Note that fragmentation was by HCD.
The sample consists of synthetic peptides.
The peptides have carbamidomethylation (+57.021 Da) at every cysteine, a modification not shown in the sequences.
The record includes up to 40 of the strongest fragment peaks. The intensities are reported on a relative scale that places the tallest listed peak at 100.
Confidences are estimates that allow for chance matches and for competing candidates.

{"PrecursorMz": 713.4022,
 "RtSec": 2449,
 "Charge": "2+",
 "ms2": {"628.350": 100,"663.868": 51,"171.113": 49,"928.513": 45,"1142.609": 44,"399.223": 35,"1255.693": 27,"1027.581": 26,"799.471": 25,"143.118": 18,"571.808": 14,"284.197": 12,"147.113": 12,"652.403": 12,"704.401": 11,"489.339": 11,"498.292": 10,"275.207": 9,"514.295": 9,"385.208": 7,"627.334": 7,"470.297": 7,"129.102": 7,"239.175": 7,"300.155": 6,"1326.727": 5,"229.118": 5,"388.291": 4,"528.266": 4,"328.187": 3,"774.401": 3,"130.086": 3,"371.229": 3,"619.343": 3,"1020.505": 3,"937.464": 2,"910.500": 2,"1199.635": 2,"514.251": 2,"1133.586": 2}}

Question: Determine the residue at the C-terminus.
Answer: Lysine (K)

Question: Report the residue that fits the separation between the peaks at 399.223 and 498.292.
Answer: The step is 99.069; valine (V) has residue mass 99.068 and matches it.

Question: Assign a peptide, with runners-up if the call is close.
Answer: VALDVEFYTLKK - firm

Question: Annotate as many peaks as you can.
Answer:
- y1-H2O, 129.102
- y1-NH3, 130.086
- a2, 143.118
- y1, 147.113
- b2, 171.113
- LD internal, 229.118
- y2, 275.207
- b3, 284.197
- ALD internal, 300.155
- LDV internal, 328.187
- a4, 371.229
- y3, 388.291
- b4, 399.223
- a5, 470.297
- y4, 489.339
- b5, 498.292
- y8++, 514.295
- y9++, 571.808
- y10-H2O++, 619.343
- b6, 627.334
- y10++, 628.350
- y5, 652.403
- y11++, 663.868
- precursor-H2O++, 704.401
- b7, 774.401
- y6, 799.471
- y7-H2O, 910.500
- y7, 928.513
- b8, 937.464
- b9-H2O, 1020.505
- y8, 1027.581
- b10-H2O, 1133.586
- y9, 1142.609
- y10, 1255.693
- y11, 1326.727

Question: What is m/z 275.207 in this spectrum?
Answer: m/z 275.207 is assigned as y2, that is, the last 2 residues (KK), charge 1+.